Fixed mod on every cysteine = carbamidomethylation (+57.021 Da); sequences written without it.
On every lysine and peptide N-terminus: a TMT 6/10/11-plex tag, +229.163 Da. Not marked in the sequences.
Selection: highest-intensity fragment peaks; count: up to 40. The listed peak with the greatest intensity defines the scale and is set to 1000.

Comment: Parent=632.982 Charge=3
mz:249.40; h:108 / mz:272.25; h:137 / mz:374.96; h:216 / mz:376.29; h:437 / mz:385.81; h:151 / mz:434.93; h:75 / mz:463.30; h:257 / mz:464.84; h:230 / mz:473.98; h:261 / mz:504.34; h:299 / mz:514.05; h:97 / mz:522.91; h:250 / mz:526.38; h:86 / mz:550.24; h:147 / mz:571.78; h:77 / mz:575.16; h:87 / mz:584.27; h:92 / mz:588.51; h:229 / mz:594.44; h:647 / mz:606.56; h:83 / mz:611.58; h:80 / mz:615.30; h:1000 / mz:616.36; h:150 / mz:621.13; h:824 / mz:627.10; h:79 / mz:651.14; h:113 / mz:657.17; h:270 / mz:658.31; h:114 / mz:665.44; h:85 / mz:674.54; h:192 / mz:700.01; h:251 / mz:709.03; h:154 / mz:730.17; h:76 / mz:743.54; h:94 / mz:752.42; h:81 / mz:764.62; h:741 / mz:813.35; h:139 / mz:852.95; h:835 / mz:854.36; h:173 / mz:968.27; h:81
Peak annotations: y1 +K 376.29, y2 +S 463.30, y3 +S 550.24, y4 +T 651.14, y7^2+ +DT(+79.97)P 522.91, y9^2+ +PV 621.13, b4 657.17, b7 +PVD 968.27, b10^2+ +T(+79.97)PT 674.54, y5-H2O 730.17, y9-H3PO4^2+ 571.78, b8-H3PO4^2+ 526.38, b10-H2O^2+ 665.44, b12-H2O^2+ 752.42, b8^2+ or b9-H3PO4^2+ 575.16, precursor-H2O^3+ 627.10, b4 M+1 658.31
Possible peptides:
- SQPDPVDT(+79.97)PTSSK	99%
Formula: C72[13C]8H132N17[15N]2O31P | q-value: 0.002 | From protein: Proliferation marker protein Ki-67 (MKI67, P46013) | Protein positions: 1496-1508 | Stretches of unproven order: S1-D4, P5-V6, T8-P9

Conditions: The sample comes from Homo sapiens. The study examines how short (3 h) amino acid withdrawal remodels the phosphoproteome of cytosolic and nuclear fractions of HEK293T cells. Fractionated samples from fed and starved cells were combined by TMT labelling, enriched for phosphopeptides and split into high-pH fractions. Recorded for this sample: strain: HEK293T; material: cells; extract: phosphopeptide enrichment (Fe-NTA); fraction: 2. The proteins were cleaved with trypsin. Peptides were fragmented with CID and the spectra were recorded on Orbitrap Fusion Lumos. MS2 resolution: low (0.5 m/z tolerance).